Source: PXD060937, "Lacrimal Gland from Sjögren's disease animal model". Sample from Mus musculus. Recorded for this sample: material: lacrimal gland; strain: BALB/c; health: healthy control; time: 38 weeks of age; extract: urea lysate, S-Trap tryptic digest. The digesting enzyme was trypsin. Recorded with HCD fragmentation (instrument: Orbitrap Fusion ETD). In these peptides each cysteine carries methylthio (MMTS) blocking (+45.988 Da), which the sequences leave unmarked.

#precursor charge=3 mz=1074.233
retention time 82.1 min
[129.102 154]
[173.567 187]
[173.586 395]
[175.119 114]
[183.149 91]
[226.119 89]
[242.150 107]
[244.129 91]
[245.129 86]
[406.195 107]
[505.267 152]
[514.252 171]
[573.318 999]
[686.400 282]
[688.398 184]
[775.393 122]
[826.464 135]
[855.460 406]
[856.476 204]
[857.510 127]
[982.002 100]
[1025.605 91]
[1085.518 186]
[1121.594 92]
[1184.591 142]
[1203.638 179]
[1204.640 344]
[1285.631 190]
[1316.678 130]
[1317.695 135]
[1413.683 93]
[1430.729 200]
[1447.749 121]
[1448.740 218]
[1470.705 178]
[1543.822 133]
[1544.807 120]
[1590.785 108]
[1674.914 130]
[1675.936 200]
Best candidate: KNIILEEGKEILVGDVGQTVDDPYTTFVK [0.90]
Theoretical neutral mass: 3219.6915 Da | Matched intensity: 23% | Bond coverage: 8 of 28 | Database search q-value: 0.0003 | From protein: Cofilin-1 (Cfl1, P18760) | Location: 45-73 | Order not fixed by the main ion series: K1-K9, E10-D15, P23-K29
Assignments: 855.460 y(7) | 1085.518 y(9) | 1184.591 y(10) | 1285.631 y(11) | 1413.683 y(12) | 1470.705 y(13) | 1025.605 b(9) | 826.464 b(15)(2+) | 129.102 y(1)-H2O | 226.119 b(2)-NH3